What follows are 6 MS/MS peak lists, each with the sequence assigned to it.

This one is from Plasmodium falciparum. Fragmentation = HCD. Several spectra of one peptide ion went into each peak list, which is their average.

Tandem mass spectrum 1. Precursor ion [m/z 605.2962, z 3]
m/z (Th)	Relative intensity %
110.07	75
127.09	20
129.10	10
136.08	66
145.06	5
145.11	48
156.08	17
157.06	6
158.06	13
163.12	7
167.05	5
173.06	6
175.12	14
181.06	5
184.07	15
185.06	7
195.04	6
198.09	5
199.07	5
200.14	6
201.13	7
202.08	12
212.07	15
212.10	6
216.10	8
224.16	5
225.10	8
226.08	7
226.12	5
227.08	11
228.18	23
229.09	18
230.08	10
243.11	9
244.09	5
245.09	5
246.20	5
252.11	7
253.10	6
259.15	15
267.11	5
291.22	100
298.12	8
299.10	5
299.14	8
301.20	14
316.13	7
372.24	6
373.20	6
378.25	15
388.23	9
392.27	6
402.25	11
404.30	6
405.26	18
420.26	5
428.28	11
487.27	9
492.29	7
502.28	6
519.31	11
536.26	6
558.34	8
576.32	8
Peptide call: [iTRAQ4plex]-NNYIDENMNDRK[iTRAQ4plex] (90%)
Monoisotopic mass: 1812.8668 Da; Share of listed intensity explained: 30%; Order not shown by the fragments: I4-D10
Fragment matches: {"immonium Y": 136.08, "tag ion": 145.11, "y2 2+": 224.16, "b1": 259.15, "y1": 291.22, "b2": 373.20, "b3": 536.26}

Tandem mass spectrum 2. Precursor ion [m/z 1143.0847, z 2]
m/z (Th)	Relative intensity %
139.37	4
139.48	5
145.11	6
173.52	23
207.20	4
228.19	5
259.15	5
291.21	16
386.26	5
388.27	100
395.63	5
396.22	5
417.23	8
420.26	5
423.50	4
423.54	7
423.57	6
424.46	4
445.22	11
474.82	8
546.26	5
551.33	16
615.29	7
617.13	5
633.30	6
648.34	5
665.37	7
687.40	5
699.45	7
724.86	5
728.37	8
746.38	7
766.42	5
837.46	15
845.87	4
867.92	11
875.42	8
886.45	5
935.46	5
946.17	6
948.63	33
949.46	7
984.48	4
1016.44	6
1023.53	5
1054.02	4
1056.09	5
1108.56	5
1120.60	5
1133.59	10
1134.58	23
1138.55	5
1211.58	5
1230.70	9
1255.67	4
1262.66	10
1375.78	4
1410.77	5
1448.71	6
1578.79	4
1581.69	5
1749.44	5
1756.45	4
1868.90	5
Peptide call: [iTRAQ4plex]-NGETSIEK[iTRAQ4plex]DADATNYPK[iTRAQ4plex] (99%)
Monoisotopic mass: 2284.1548 Da; Share of listed intensity explained: 56%; From protein: Glideosome-associated protein 50 (GAP50, Q8I2X3); Order not shown by the fragments: G2-E3, A10-D11
Fragment matches: {"tag ion": 145.11, "b1": 259.15, "y1": 291.21, "y2": 388.27, "a3": 417.23, "b3": 445.22, "b4": 546.26, "y3": 551.33, "b5-H2O": 615.29, "b5": 633.30, "y4-NH3": 648.34, "y4": 665.37, "b11 2+": 724.86, "b6-H2O": 728.37, "b6": 746.38, "y5": 766.42, "y6": 837.46, "b14 2+": 867.92, "b7": 875.42, "y7-NH3": 935.46, "b15 2+": 949.46, "y8": 1023.53, "p-NH3 2+": 1134.58, "y9": 1138.55, "b9": 1262.66, "b11": 1448.71}

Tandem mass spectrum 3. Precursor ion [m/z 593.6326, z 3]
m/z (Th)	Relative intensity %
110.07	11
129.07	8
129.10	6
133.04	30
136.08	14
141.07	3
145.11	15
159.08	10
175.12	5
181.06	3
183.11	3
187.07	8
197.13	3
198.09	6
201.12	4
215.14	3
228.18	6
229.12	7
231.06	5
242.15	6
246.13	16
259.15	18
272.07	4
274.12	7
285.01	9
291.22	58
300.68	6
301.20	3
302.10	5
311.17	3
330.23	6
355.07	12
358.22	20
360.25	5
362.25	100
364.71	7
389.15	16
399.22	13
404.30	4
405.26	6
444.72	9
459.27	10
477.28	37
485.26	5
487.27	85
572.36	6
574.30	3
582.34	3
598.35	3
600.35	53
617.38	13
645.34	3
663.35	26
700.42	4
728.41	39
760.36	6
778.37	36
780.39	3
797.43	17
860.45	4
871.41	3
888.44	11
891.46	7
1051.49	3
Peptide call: [iTRAQ4plex]-NVELQC[Carbamidomethyl]LDADDAK[iTRAQ4plex] (99%)
Monoisotopic mass: 1777.8760 Da; Share of listed intensity explained: 78%; Order not shown by the fragments: A9-D10
Fragment matches: {"immonium C(cam)": 133.04, "tag ion": 145.11, "internal DA-CO": 159.08, "internal DA": 187.07, "internal VE-CO": 201.12, "internal VE": 229.12, "internal DD": 231.06, "internal LQ": 242.15, "internal C[Carbamidomethyl]L-CO": 246.13, "b1": 259.15, "internal C[Carbamidomethyl]L": 274.12, "y1": 291.22, "internal DAD": 302.10, "a2": 330.23, "b2": 358.22, "y2": 362.25, "internal C[Carbamidomethyl]LD": 389.15, "a3": 459.27, "y3": 477.28, "b3": 487.27, "a4": 572.36, "y4-H2O": 574.30, "b4-H2O": 582.34, "b4": 600.35, "y5-H2O": 645.34, "y5": 663.35, "a5": 700.42, "b5": 728.41, "y6-H2O": 760.36, "y6": 778.37, "a6": 860.45, "b6-NH3": 871.41, "b6": 888.44, "y7": 891.46, "y8": 1051.49}

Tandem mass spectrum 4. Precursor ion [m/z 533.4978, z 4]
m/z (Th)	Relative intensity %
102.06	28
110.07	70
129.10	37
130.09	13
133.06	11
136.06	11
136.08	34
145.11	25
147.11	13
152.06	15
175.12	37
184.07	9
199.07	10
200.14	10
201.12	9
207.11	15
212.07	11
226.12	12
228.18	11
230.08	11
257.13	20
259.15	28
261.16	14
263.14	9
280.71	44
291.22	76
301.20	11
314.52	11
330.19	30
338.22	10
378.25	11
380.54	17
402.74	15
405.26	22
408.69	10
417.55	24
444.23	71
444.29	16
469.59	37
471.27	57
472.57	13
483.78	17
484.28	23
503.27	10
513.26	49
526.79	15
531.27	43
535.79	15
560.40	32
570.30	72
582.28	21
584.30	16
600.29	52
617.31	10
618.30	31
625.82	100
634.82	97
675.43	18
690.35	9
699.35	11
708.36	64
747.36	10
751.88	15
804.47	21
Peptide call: [iTRAQ4plex]-NANSSFES[Phospho]EHEDLK[iTRAQ4plex]R (99%)
Monoisotopic mass: 2129.9623 Da; Share of listed intensity explained: 57%; Order not shown by the fragments: F6-S8, L13-K14
Fragment matches: {"immonium E": 102.06, "immonium H": 110.07, "tag ion": 145.11, "y1": 175.12, "b1": 259.15, "y3 2+": 280.71, "y6 3+": 314.52, "b2": 330.19, "y4 2+": 338.22, "y5 2+": 402.74, "b3": 444.23, "y6 2+": 471.27, "a4": 503.27, "b4-H2O": 513.26, "y7-H2O 2+": 526.79, "b4": 531.27, "y7 2+": 535.79, "y3": 560.40, "y8-H3PO4 2+": 570.30, "b5-H2O": 600.29, "b5": 618.30, "y9-H3PO4 2+": 634.82, "y4": 675.43, "y10-H3PO4 2+": 708.36, "b6-H2O": 747.36, "y11-H3PO4 2+": 751.88, "y5": 804.47}

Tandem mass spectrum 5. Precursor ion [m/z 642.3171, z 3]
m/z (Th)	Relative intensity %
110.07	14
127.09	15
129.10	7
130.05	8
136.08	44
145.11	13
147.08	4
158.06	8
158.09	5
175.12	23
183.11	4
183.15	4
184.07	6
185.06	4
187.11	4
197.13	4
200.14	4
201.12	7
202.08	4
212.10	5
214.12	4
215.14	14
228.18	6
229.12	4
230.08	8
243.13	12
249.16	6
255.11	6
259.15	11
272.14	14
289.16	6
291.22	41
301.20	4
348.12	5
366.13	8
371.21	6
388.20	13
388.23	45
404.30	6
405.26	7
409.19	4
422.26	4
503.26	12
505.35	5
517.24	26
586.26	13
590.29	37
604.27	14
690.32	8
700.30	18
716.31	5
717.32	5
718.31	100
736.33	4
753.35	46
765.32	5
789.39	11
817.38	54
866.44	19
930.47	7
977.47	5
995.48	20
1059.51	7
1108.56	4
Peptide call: [iTRAQ4plex]-NEESNVLEIYSDVNR (99%)
Monoisotopic mass: 1923.9296 Da; Share of listed intensity explained: 75%; Order not shown by the fragments: none
Fragment matches: {"immonium Y": 136.08, "tag ion": 145.11, "y1-NH3": 158.09, "y1": 175.12, "internal SN-H2O": 184.07, "internal SN": 202.08, "internal NV": 214.12, "internal LE-CO": 215.14, "internal LE": 243.13, "b1": 259.15, "y2-NH3": 272.14, "y2": 289.16, "internal YSD-H2O": 348.12, "internal YSD": 366.13, "y3-NH3": 371.21, "b2": 388.20, "y3": 388.23, "y4": 503.26, "b3": 517.24, "b4-H2O": 586.26, "y5": 590.29, "b4": 604.27, "a5": 690.32, "b5-H2O": 700.30, "b5": 718.31, "y6-NH3": 736.33, "y6": 753.35, "a6": 789.39, "b6": 817.38, "y7": 866.44, "b7": 930.47, "y8-H2O": 977.47, "y8": 995.48, "b8": 1059.51, "y9": 1108.56}

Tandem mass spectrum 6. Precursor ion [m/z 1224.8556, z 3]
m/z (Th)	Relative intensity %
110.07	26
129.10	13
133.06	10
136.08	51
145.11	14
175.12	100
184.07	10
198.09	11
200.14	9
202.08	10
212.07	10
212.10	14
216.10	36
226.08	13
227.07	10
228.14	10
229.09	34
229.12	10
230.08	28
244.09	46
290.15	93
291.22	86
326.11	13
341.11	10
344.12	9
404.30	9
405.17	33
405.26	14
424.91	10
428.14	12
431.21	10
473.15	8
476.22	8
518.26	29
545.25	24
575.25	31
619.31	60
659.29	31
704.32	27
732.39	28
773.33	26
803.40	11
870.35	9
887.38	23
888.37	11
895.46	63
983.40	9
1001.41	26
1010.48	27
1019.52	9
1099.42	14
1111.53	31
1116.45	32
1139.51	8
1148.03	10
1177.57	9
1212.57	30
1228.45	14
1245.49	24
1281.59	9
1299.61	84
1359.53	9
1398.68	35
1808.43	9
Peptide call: [iTRAQ4plex]-NGNNNNNNDENENEVDDNTVSTTDYLTLDDR (90%)
Monoisotopic mass: 3671.5449 Da; Share of listed intensity explained: 58%; From protein: MATH and LRR domain-containing protein PFE0570w (PFE0570w, Q8I3Z1); Order not shown by the fragments: N1-T19
Fragment matches: {"immonium Y": 136.08, "tag ion": 145.11, "y1": 175.12, "internal NT-H2O": 198.09, "internal ND-CO": 202.08, "internal NT": 216.10, "internal EN-H2O": 226.08, "internal NN": 229.09, "internal EV": 229.12, "internal ND": 230.08, "internal EN": 244.09, "y2": 290.15, "internal NND": 344.12, "y3": 405.17, "y4": 518.26, "y5": 619.31, "y6": 732.39, "y7": 895.46, "b8-NH3": 983.40, "y8": 1010.48, "y9": 1111.53, "y10": 1212.57, "y11-H2O": 1281.59, "y11": 1299.61, "y12": 1398.68}